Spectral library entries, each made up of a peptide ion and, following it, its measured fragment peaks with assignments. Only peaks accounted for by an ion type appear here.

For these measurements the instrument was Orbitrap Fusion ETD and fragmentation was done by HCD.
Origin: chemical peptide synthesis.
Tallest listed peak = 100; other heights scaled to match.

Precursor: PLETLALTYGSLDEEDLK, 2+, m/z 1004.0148
129.102 = 12.9 = y1-H2O
136.076 = 4.9 = imm(Y)
147.112 = 8.9 = y1
183.149 = 72.6 = a2
201.123 = 7.2 = internal-SL
211.144 = 68.4 = b2
243.133 = 11.0 = internal-LE
260.196 = 20.6 = y2
312.192 = 5.8 = a3
326.168 = 18.0 = internal-LET-H2O
340.187 = 100.0 = b3
344.180 = 10.5 = internal-LET
375.222 = 10.4 = y3
415.225 = 9.2 = internal-ETLA
423.225 = 49.0 = b4-H2O
441.234 = 56.0 = b4
504.269 = 11.0 = y4
526.324 = 28.8 = a5
536.309 = 26.4 = b5-H2O
554.319 = 23.3 = b5
597.362 = 22.7 = a6
607.346 = 36.8 = b6-H2O
625.356 = 52.7 = b6
633.309 = 27.0 = y5
738.433 = 10.5 = b7
748.335 = 25.8 = y6
861.419 = 12.1 = y7
948.451 = 11.8 = y8
995.015 = 9.2 = precursor-H2O 2+
1168.543 = 58.1 = y10
1269.587 = 82.9 = y11
1382.670 = 52.8 = y12
1453.700 = 48.7 = y13
Chance of being right: 99%

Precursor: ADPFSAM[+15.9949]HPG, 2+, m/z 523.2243
110.071 = 4.7 = imm(H)
120.081 = 4.3 = imm(F)
159.076 = 4.8 = a2
173.092 = 13.4 = y2
187.071 = 4.9 = b2
217.133 = 15.5 = internal-PF-CO
235.119 = 2.8 = internal-HP
245.128 = 9.1 = internal-PF
284.123 = 1.8 = b3
310.150 = 4.5 = y3
332.159 = 2.9 = internal-PFS
360.153 = 1.3 = internal-DPF
381.664 = 1.4 = y7 2+
398.192 = 11.9 = y8-CH4SO 2+
403.197 = 1.8 = internal-PFSA
421.185 = 8.8 = y8-H2O 2+
430.191 = 100.0 = y8 2+
443.170 = 5.0 = internal-SAM[+15.9949]H
457.185 = 2.4 = y4
464.223 = 1.3 = y5-CH4SO
487.707 = 2.7 = y9 2+
528.224 = 4.6 = y5
550.230 = 1.4 = internal-PFSAM[+15.9949]
551.256 = 6.2 = y6-CH4SO
615.254 = 31.2 = y6
687.290 = 10.5 = internal-PFSAM[+15.9949]H
698.323 = 3.8 = y7-CH4SO
762.322 = 16.0 = y7
795.378 = 3.8 = y8-CH4SO
859.376 = 11.2 = y8
Chance of being right: 99%

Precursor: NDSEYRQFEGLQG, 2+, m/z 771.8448
101.071 = 29.3 = imm(Q)
120.081 = 22.6 = imm(F)
136.076 = 14.5 = imm(Y)
186.087 = 72.5 = y2-H2O
187.071 = 62.5 = y2-NH3
202.084 = 11.1 = a2
204.098 = 60.2 = y2
230.077 = 37.9 = b2
299.170 = 10.8 = y3-H2O
613.759 = 10.9 = b10 2+
765.328 = 9.3 = b6
893.386 = 14.2 = b7
1012.449 = 12.7 = a8
1040.446 = 32.6 = b8
1097.552 = 11.0 = y9
1141.482 = 9.8 = a9
1169.478 = 66.9 = b9
1226.501 = 94.1 = b10
1311.596 = 68.2 = a11
1339.592 = 100.0 = b11
Chance of being right: 99%

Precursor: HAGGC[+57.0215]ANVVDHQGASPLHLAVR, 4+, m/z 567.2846
110.071 = 100.0 = imm(H)
159.076 = 9.7 = internal-AS
175.119 = 26.9 = y1
181.109 = 9.9 = a2
185.128 = 9.7 = internal-LA
209.103 = 48.9 = b2
298.187 = 59.4 = y5 2+
334.633 = 8.9 = b7 2+
345.224 = 35.4 = y3
384.166 = 10.2 = b8 2+
403.254 = 12.7 = y7 2+
429.240 = 11.9 = y12 3+
458.307 = 65.9 = y4
510.802 = 22.9 = y10 2+
562.790 = 30.3 = precursor-H2O 4+
563.032 = 62.2 = precursor-NH3 4+
563.280 = 21.2 = precursor-NH3 4+ isotope
574.829 = 9.1 = y11 2+
595.366 = 50.0 = y5
603.612 = 38.5 = b18 3+
623.771 = 8.5 = b12 2+
643.360 = 34.6 = y12 2+
652.287 = 9.5 = b13 2+
668.257 = 28.8 = b7
686.682 = 40.0 = y20 3+
687.810 = 11.9 = b14 2+
700.873 = 25.7 = y13 2+
708.453 = 9.5 = y6
710.351 = 29.6 = y21 3+
722.311 = 57.5 = b15-H2O 2+
731.309 = 51.0 = b15 2+
750.406 = 47.5 = y14 2+
767.322 = 25.5 = b8
805.502 = 25.6 = y7
836.384 = 55.1 = b17 2+
856.951 = 9.3 = y16 2+
892.484 = 24.7 = y17 2+
892.974 = 9.3 = y17 2+ isotope
981.421 = 22.5 = b10
1020.599 = 20.7 = y10
Chance of being right: 99%